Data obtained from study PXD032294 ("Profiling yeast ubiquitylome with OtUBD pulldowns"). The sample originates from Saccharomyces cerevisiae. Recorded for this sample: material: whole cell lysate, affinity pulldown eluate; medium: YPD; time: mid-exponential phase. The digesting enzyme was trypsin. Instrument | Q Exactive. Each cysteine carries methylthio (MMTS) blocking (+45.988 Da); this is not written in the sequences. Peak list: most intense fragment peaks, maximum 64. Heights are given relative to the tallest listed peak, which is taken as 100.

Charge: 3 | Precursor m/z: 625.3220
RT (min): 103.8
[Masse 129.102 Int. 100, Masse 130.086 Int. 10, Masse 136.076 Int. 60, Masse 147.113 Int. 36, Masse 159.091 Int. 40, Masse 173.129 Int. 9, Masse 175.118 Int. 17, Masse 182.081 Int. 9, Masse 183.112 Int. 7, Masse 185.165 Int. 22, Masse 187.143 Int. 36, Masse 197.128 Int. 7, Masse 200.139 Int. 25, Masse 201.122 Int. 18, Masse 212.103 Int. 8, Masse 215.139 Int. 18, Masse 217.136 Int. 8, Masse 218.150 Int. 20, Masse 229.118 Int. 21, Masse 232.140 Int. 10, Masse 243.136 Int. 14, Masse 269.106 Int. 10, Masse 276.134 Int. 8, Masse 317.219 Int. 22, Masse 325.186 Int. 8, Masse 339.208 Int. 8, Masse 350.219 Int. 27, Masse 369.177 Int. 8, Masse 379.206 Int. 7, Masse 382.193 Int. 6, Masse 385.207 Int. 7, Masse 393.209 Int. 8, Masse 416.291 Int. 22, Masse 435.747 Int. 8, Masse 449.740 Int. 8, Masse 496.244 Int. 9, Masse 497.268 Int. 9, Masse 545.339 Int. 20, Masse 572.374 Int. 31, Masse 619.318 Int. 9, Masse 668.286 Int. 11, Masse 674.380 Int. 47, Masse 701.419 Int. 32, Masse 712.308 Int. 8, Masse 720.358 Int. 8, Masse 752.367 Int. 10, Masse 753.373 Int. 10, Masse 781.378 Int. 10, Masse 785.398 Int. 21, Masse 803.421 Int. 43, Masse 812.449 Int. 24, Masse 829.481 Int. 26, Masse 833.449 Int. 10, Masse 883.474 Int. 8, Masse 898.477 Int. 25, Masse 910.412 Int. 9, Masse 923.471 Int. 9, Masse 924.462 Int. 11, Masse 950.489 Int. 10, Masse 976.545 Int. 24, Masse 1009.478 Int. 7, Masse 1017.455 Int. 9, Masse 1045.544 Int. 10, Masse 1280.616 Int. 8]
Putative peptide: VLHMLSENFEEEIRK - very strong
Chemical formula: C82H132N22O26S; Error: +2.0 ppm; Share of listed intensity explained: 36%; Bonds covered: 8 of 14; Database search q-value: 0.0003; Taxon: Saccharomyces cerevisiae
Ion assignments:
[Masse 129.102 Int. 100 y1-H2O, Masse 130.086 Int. 10 y1-NH3, Masse 136.076 Int. 60 unknown, Masse 147.113 Int. 36 y1, Masse 159.091 Int. 40 unknown, Masse 173.129 Int. 9 unknown, Masse 175.118 Int. 17 unknown, Masse 182.081 Int. 9 unknown, Masse 183.112 Int. 7 unknown, Masse 185.165 Int. 22 a2, Masse 187.143 Int. 36 unknown, Masse 197.128 Int. 7 unknown, Masse 200.139 Int. 25 y3-NH3++, Masse 201.122 Int. 18 unknown, Masse 212.103 Int. 8 unknown, Masse 215.139 Int. 18 unknown, Masse 217.136 Int. 8 unknown, Masse 218.150 Int. 20 unknown, Masse 229.118 Int. 21 unknown, Masse 232.140 Int. 10 unknown, Masse 243.136 Int. 14 unknown, Masse 269.106 Int. 10 unknown, Masse 276.134 Int. 8 unknown, Masse 317.219 Int. 22 unknown, Masse 325.186 Int. 8 unknown, Masse 339.208 Int. 8 unknown, Masse 350.219 Int. 27 b3, Masse 369.177 Int. 8 unknown, Masse 379.206 Int. 7 unknown, Masse 382.193 Int. 6 unknown, Masse 385.207 Int. 7 unknown, Masse 393.209 Int. 8 y6-H2O++, Masse 416.291 Int. 22 y3, Masse 435.747 Int. 8 unknown, Masse 449.740 Int. 8 unknown, Masse 496.244 Int. 9 unknown, Masse 497.268 Int. 9 unknown, Masse 545.339 Int. 20 y4, Masse 572.374 Int. 31 unknown, Masse 619.318 Int. 9 prec-H2O+++, Masse 668.286 Int. 11 unknown, Masse 674.380 Int. 47 y5, Masse 701.419 Int. 32 unknown, Masse 712.308 Int. 8 unknown, Masse 720.358 Int. 8 unknown, Masse 752.367 Int. 10 unknown, Masse 753.373 Int. 10 unknown, Masse 781.378 Int. 10 unknown, Masse 785.398 Int. 21 unknown, Masse 803.421 Int. 43 y6, Masse 812.449 Int. 24 unknown, Masse 829.481 Int. 26 unknown, Masse 833.449 Int. 10 unknown, Masse 883.474 Int. 8 unknown, Masse 898.477 Int. 25 unknown, Masse 910.412 Int. 9 unknown, Masse 923.471 Int. 9 unknown, Masse 924.462 Int. 11 b8, Masse 950.489 Int. 10 y7, Masse 976.545 Int. 24 unknown, Masse 1009.478 Int. 7 unknown, Masse 1017.455 Int. 9 unknown, Masse 1045.544 Int. 10 unknown, Masse 1280.616 Int. 8 y10]